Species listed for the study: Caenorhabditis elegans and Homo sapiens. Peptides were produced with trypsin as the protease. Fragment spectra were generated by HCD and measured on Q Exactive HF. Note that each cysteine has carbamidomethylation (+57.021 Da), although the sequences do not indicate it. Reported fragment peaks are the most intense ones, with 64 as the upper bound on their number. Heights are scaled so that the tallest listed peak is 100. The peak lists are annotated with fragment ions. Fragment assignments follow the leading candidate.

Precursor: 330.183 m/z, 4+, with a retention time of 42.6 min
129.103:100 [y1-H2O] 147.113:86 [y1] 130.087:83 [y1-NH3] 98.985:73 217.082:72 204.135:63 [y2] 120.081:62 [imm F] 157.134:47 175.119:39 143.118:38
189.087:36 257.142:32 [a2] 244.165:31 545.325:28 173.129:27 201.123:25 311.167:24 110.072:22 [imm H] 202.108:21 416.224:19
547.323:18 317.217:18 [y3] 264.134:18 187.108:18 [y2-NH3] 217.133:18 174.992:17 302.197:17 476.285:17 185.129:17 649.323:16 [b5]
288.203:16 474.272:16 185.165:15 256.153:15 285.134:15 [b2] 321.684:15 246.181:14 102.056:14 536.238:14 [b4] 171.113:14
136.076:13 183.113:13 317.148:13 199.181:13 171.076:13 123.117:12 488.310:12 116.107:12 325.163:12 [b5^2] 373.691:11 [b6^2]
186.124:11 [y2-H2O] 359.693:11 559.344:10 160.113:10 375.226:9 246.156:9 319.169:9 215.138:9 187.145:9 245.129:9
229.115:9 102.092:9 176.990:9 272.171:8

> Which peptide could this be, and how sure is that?
FHHNIPPSALGK, probability 99%

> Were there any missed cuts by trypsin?
None were missed.

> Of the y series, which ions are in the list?
y1, y2 and y3.

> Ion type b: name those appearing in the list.
b2, b4, b5 and b6.

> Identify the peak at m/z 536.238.
m/z 536.238: b4, the first 4 residues (FHHN), charge 1+.